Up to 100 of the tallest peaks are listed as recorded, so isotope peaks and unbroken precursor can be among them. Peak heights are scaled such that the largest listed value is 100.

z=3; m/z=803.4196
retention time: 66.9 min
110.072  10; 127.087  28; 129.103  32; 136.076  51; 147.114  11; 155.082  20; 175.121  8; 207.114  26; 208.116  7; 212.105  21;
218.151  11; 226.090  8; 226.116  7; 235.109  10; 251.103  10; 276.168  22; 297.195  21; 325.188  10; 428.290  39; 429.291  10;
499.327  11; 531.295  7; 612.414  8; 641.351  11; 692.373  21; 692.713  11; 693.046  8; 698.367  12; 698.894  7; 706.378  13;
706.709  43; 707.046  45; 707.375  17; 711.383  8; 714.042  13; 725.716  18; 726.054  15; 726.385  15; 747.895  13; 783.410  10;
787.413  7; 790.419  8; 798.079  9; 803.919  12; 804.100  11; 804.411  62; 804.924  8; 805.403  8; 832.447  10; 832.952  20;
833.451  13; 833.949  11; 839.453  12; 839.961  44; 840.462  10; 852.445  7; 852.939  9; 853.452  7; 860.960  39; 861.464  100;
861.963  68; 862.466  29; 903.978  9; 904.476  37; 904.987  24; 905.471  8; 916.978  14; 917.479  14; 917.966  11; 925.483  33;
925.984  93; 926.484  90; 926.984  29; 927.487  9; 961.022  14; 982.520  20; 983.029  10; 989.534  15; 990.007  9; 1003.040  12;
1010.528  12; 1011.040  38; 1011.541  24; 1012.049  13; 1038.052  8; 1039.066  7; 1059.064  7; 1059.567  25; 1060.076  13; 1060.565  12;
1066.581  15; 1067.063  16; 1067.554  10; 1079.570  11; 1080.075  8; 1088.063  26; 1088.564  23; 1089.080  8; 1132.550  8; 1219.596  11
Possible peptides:
  AYGPGLEGGLVNK[Carbamyl]SNRFTVETR (more likely than not)
Ion assignments: 136.076 = imm. Y; 860.960 = y15 2+; 925.483 = y16 2+; 207.114 = a2; 276.168 = y2; 1067.063 = b20 2+; 916.978 = y16-NH3 2+; 917.479 = y16-NH3 2+ 13C; 706.378 = y19 3+; 1010.528 = y18 2+; 235.109 = b2; 832.447 = y14 2+; 175.121 = y1; 1059.064 = y19 2+; 852.445 = y15-NH3 2+; 208.116 = a2 13C

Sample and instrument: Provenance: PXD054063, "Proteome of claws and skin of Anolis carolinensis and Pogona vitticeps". The study's record names Anolis carolinensis and Pogona vitticeps. Conditions of this sample: material: back skin. The sample was digested using trypsin. Run on Orbitrap Exploris 480, fragmented with HCD.